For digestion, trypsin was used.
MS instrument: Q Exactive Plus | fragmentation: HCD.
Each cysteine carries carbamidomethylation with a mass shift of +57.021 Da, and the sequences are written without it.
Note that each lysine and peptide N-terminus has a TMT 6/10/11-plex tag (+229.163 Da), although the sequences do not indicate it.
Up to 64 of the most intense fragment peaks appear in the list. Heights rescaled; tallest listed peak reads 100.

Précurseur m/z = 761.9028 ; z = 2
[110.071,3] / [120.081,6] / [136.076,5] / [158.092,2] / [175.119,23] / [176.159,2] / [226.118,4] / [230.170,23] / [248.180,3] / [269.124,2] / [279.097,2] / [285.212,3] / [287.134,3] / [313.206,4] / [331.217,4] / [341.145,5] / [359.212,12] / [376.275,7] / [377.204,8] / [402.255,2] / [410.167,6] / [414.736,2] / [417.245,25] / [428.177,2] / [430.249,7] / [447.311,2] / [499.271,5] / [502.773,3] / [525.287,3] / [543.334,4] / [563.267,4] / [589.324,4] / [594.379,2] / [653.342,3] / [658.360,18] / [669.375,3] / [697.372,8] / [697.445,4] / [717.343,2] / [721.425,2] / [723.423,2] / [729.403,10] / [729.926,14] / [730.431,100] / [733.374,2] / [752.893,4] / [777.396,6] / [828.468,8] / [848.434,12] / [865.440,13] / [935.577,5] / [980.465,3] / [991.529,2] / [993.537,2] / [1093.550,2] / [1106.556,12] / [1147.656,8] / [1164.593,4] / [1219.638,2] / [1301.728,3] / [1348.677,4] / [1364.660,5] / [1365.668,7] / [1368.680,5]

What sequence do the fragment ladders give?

Precursor m/z 761.9028 at 2+ works out to 1521.791 Da neutral mass.

y-ion series, C-terminus onward, starting at 19.018 (water plus a proton):
y1 175.119: +156.101 = R
y3 417.245: +242.126 = a gap, perhaps E + L/I
y? 865.440: +448.195 = an unassigned stretch
y? 980.465: +115.025 = D
y? 1093.550: +113.085 = L/I
y? 1164.593: +71.043 = A
Intact peptide (MH+) less the final y ion: 358.21 = E with the terminal +229.16

Here is the b series, read from the N-terminus and starting from a proton (1.007):
b1 359.212: +358.205 = E with the terminal +229.16
b2 430.249: +71.037 = A
b3 543.334: +113.085 = L/I
b4 658.360: +115.026 = D
b5 729.403: +71.043 = A
b6 828.468: +99.065 = V
b7 991.529: +163.061 = Y
b8 1106.556: +115.027 = D
b9 1219.638: +113.082 = L/I
b10 1348.677: +129.039 = E
From the last b ion to the whole peptide (MH+ - H2O): 156.11 = R

Match = EALDAVYDLER, mass (calc.) = 1521.788 Da. These steps cannot tell L from I.

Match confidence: 99%
Peak identities: {"Imm-Y": 136.076, "y1-17": 158.092, "y1": 175.119, "tag ion": 230.170, "y2-17": 287.134, "a1": 331.217, "b1": 359.212, "a2": 402.255, "y3": 417.245, "b2": 430.249, "b3": 543.334, "b4": 658.360, "b5": 729.403, "parent-18^2+": 752.893, "b6": 828.468, "y7": 865.440, "y8": 980.465, "b7": 991.529, "y9": 1093.550, "b8": 1106.556, "y10": 1164.593, "b9": 1219.638, "b10": 1348.677}